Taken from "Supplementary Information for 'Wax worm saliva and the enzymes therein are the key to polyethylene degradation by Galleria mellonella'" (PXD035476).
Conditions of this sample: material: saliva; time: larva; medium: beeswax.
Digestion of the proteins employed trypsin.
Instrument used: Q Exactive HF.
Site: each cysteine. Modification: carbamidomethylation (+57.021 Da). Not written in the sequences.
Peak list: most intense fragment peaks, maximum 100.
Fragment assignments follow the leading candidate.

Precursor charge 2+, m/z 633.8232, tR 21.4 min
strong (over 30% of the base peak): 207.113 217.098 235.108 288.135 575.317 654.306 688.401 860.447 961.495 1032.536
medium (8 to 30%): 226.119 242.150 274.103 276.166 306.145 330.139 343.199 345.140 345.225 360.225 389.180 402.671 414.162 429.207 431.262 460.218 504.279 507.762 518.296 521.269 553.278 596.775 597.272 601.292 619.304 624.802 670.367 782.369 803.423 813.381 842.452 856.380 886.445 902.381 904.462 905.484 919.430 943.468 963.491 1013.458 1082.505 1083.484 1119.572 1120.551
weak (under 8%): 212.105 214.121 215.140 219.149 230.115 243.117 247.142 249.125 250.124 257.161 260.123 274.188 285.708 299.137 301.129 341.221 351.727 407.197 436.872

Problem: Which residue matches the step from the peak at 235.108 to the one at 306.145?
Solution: The spacing comes out at 71.037. That corresponds to alanine (A), residue mass 71.037.

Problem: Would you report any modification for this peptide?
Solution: No, none.

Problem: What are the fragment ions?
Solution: 217.098 b2-H2O+, 860.447 y9+, 575.317 y6+, 688.401 y7+, 207.113 a2+, 961.495 y10+, 1032.536 y11+, 288.135 b3-H2O+, 235.108 b2+, 1119.572 y12+, 803.423 y8+, 360.225 y3+, 274.103 TGD internal, 518.296 y5+, 389.180 b4-H2O+, 343.199 y3-NH3+, 431.262 y4+, 345.140 ATGD internal, 507.762 y11-H2O++, 842.452 y9-H2O+, 306.145 b3+, 330.139 GSAN internal, 407.197 b4+, 260.123 SAT internal, 214.121 NV internal, 212.105 ATG-H2O internal, 230.115 ATG internal

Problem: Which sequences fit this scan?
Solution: FSATGDIGSANVK
P(correct): 0.99
Runners-up: none

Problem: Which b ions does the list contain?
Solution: b2, b3 and b4.